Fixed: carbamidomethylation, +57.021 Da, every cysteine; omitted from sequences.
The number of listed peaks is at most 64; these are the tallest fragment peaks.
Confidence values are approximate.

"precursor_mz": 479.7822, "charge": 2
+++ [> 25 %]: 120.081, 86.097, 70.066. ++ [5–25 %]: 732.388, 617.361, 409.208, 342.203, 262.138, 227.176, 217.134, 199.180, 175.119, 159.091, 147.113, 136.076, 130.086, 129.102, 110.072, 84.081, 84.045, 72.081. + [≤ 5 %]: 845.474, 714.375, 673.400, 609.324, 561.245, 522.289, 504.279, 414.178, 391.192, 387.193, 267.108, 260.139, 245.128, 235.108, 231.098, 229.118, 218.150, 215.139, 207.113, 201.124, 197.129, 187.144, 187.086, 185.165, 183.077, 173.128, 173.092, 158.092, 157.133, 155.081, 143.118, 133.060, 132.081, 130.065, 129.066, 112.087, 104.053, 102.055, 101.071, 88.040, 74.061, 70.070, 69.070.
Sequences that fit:
- ILDLLTDR (prob. 99%)
Modifications: none | Chemical formula: C42H75N11O14 | Monoisotopic mass: 957.5495 Da | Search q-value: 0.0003 | From protein: Maestro heat like repeat family member 2B (MROH2B, A0AC11B5U8) | Position in protein: 1372-1379 | Protein's organism: Ovis aries | Measured neutral mass: 957.550 Da | Residues the ladder does not order: T6-D7
Ions assigned: y1 = 175.119, y3 = 391.192, y4 = 504.279, y5 = 617.361, y6 = 732.388, y7 = 845.474, b2 = 227.176, b3 = 342.203, y1-17 = 158.092, y6-18 = 714.375, a2 = 199.180, LT-28 internal = 187.144, LT-18 internal = 197.129, LD-28 internal = 201.124, LT internal = 215.139, LD internal = 229.118, immonium T = 74.061, immonium L/I = 86.097, immonium D = 88.040, immonium R-17 = 112.087

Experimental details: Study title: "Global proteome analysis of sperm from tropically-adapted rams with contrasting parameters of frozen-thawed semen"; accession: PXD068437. The specimen is from Ovis aries. Sample conditions: strain: hair sheep. The sample was digested using trypsin. The instrument was Q Exactive Plus.